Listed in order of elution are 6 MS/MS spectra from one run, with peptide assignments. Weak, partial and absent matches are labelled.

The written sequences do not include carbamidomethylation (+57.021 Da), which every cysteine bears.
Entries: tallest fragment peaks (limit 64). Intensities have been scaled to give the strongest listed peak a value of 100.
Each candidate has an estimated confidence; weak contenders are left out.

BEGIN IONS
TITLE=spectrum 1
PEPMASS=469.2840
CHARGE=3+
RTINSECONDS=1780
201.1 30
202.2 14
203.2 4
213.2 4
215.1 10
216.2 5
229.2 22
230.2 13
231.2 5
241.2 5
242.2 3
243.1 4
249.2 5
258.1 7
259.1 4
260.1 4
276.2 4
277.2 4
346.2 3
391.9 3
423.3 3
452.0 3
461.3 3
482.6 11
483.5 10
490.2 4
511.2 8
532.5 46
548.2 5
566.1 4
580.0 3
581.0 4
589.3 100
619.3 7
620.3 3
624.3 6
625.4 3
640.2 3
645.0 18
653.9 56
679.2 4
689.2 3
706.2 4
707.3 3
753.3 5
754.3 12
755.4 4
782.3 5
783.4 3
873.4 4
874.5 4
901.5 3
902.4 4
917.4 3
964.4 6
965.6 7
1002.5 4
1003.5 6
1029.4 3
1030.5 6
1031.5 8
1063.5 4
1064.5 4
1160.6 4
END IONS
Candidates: unidentified

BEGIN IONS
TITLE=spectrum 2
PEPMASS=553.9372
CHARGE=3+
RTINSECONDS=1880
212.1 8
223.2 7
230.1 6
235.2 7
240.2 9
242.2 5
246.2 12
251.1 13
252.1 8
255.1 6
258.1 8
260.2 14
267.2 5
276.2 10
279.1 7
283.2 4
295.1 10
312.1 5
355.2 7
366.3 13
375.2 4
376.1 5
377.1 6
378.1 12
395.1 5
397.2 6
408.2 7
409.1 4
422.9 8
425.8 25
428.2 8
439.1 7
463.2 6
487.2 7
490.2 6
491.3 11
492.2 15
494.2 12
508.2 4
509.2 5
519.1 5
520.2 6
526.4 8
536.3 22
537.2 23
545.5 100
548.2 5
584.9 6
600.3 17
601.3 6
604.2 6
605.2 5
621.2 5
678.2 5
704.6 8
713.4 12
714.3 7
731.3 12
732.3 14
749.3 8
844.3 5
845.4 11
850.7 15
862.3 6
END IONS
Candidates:
#1 NHGEFLFHSVPM[Oxidation]TK (probable)
Calculated mass: 1658.7875 Da | Matched intensity: 10%
Fragment annotation:
m/z 230.1: y2-H2O
m/z 378.1: y3-NH3
m/z 395.1: y3
m/z 492.2: y4
m/z 526.4: b9-H2O++
m/z 584.9: b10++
m/z 845.4: b7

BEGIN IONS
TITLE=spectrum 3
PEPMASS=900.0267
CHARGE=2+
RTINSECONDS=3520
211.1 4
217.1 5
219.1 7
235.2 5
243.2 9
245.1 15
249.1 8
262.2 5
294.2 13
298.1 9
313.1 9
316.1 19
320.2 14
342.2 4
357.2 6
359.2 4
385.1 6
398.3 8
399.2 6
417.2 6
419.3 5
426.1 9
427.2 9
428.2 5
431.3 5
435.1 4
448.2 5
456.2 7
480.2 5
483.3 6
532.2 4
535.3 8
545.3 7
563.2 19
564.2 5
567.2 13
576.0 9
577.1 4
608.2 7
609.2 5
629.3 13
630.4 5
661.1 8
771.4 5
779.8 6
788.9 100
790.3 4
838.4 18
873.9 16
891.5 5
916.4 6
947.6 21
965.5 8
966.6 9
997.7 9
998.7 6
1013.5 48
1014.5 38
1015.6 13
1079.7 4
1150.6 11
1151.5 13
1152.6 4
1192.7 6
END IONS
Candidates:
#1 TVRVPLALDLLGAGEFK (probable)
Calculated mass: 1798.0353 Da | Matched intensity: 13%
Fragment annotation:
m/z 294.2: y2
m/z 357.2: b3
m/z 456.2: b4
m/z 480.2: y4
m/z 535.3: b5-H2O
m/z 567.2: y11++
m/z 608.2: y6
m/z 947.6: b9-H2O
m/z 965.5: b9

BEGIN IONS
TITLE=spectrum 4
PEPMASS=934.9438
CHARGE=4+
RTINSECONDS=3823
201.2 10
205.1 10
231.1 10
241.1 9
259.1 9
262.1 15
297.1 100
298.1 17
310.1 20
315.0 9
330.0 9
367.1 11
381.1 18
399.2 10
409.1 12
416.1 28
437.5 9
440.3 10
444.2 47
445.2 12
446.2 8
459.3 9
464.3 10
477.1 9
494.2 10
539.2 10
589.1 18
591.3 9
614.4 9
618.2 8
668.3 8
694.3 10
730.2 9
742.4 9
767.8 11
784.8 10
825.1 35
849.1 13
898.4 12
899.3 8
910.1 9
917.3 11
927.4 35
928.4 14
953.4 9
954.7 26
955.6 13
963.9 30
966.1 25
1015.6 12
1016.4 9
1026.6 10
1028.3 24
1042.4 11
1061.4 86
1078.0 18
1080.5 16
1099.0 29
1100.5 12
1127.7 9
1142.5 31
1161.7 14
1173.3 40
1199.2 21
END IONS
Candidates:
#1 [Gln->pyro-Glu]-QGQFLGCSFHPELTEDHRVTQLFVEMVEEYK (probable)
Calculated mass: 3735.7338 Da | Matched intensity: 29%
Fragment annotation:
m/z 297.1: b3
m/z 310.1: y2
m/z 416.1: a4
m/z 444.2: b4
m/z 445.2: b4 M+1
m/z 464.3: y7++
m/z 539.2: b5-H2O
m/z 614.4: b6
m/z 927.4: y7
m/z 928.4: y7 M+1
m/z 954.7: y15++
m/z 1026.6: y8

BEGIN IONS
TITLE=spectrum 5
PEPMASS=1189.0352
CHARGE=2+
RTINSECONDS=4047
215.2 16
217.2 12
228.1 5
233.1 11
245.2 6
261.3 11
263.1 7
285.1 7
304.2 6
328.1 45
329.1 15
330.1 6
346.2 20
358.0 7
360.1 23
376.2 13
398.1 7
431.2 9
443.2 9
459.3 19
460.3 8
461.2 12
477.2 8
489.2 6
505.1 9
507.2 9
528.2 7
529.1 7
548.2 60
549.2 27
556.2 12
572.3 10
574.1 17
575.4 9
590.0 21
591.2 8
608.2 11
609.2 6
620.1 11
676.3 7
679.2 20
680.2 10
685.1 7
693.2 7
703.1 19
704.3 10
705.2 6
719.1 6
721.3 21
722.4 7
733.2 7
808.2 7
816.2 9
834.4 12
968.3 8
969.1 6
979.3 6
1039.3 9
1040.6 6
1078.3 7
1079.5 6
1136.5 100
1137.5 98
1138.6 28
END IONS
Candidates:
#1 LTMLDFLEDYPACEMPFER (confident)
Calculated mass: 2376.0476 Da | Matched intensity: 48%
Fragment annotation:
m/z 215.2: b2
m/z 304.2: y2
m/z 328.1: b3-H2O
m/z 346.2: b3
m/z 431.2: a4
m/z 459.3: b4
m/z 460.3: b4 M+1
m/z 548.2: y4
m/z 549.2: y4 M+1
m/z 556.2: b5-H2O
m/z 574.1: b5
m/z 679.2: y5
m/z 680.2: y5 M+1
m/z 721.3: b6
m/z 722.4: b6 M+1
m/z 808.2: y6
m/z 834.4: b7
m/z 968.3: y7
m/z 969.1: y7 M+1
m/z 1039.3: y8
m/z 1078.3: b9
m/z 1079.5: b9 M+1
m/z 1136.5: y9

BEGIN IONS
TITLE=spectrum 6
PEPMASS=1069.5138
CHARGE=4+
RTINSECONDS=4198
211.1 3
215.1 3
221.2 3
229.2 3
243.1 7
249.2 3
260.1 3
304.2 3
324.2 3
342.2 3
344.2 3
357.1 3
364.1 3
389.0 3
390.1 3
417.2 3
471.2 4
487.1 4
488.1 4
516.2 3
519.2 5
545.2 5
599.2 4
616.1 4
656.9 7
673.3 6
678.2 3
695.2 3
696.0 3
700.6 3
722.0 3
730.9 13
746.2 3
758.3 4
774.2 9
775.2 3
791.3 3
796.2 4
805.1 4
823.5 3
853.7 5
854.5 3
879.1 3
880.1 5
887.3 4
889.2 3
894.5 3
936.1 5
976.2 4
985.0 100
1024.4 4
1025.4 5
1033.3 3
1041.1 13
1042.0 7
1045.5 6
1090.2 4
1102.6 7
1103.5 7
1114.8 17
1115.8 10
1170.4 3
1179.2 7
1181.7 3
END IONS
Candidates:
#1 FTDFGGMGYHYLSDITNQFIPLIEENWNVTREPQSR (probable)
Calculated mass: 4274.0167 Da | Matched intensity: 37%
Fragment annotation:
m/z 221.2: a2
m/z 249.2: b2
m/z 364.1: b3
m/z 985.0: y16++
m/z 1024.4: b18++
m/z 1041.1: y17++
m/z 1114.8: y18++

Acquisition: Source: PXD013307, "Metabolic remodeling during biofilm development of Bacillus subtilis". The sample was taken from Bacillus subtilis subsp. subtilis NCIB 3610 = ATCC 6051 = DSM 10. Sample details: strain: NCIB 3610; material: pellicle biofilm cells; time: 28 h. The peptides result from digestion with trypsin. Peptides were fragmented with HCD. MS2 resolution: low (0.5 m/z tolerance).